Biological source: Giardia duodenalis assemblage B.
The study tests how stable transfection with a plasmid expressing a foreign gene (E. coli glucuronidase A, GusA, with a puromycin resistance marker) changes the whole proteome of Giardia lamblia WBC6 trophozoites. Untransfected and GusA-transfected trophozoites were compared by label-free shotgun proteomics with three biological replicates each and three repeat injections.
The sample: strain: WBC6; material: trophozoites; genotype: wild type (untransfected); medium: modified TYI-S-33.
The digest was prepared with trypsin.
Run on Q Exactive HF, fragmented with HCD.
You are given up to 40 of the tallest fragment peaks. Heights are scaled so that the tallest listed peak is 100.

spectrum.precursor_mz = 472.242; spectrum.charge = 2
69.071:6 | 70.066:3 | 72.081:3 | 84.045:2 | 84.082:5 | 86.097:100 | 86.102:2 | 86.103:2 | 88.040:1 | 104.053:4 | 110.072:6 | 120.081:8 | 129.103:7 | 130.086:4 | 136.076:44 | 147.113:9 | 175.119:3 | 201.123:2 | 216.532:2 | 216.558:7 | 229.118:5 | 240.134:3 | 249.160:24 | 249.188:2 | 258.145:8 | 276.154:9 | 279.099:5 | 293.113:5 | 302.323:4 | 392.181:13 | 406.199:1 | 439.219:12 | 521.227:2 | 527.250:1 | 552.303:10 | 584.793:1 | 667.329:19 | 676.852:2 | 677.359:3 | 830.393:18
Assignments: 147.113 -> y1 +K; 276.154 -> y2 +E; 439.219 -> y3 +Y; 552.303 -> y4 +L; 667.329 -> y5 +D; 830.393 -> y6 +Y; 392.181 -> b3 +IYD; 129.103 -> y1-H2O; 130.086 -> y1-NH3; 258.145 -> y2-H2O; 249.160 -> a2; 201.123 -> DL-CO internal; 229.118 -> DL internal; 279.099 -> YD internal; 293.113 -> YE internal; 406.199 -> LYE internal; 521.227 -> DLYE internal; 84.045 -> Imm-E-H2O; 84.082 -> Imm-K-NH3; 86.097 -> Imm-L/I; 88.040 -> Imm-D; 136.076 -> Imm-Y
Interpretation: IYDLYEK
Certainty: 99%
Modifications: none
Calculated mass: 942.4698 Da
Share of listed intensity explained: 83%
Observed mass: 942.469 Da
Residues whose order the peaks leave open: none